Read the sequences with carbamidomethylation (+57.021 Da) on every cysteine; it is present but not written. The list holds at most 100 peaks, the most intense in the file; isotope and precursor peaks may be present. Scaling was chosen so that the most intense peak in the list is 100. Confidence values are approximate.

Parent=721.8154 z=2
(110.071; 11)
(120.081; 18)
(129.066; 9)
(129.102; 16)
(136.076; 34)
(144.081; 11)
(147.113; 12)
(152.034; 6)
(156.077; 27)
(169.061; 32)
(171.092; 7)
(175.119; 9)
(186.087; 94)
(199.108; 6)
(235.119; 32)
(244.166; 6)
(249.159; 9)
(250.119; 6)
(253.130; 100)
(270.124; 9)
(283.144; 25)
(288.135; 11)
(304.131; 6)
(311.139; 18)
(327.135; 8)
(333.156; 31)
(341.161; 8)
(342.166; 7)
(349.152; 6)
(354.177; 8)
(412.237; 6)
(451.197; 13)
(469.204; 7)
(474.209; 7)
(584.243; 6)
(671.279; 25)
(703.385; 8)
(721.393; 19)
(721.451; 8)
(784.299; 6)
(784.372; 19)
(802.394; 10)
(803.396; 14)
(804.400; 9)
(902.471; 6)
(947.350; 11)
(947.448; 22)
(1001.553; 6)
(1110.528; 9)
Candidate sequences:
1. GQFYYISDDTPH, probability 99%
PTMs: none | Formula: C66H87N15O22 | Bonds covered: 7 of 11 | Neutral mass: 1441.616 Da | Order not shown by the fragments: G1-Q2, Y5-D8
Fragment ions:
m/z 110.071: imm H
m/z 120.081: imm F
m/z 136.076: imm Y
m/z 156.077: y1
m/z 169.061: b2-NH3
m/z 186.087: b2
m/z 199.108: internal TP
m/z 235.119: y2-H2O
m/z 253.130: y2
m/z 283.144: internal FY-CO
m/z 311.139: internal FY
m/z 327.135: internal YY
m/z 333.156: b3
m/z 354.177: y3
m/z 451.197: y4-H2O
m/z 469.204: y4
m/z 474.209: y8^2+

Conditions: Taxonomy: Homo sapiens. Sample conditions: clinical group: histologically normal; time: adult; material: adrenal gland; extract: SDS-PAGE gel protein fractionation; method: gel fractionation, LTQ Orbitrap Elite; fraction: 16. Tandem mass spectra were obtained by HCD.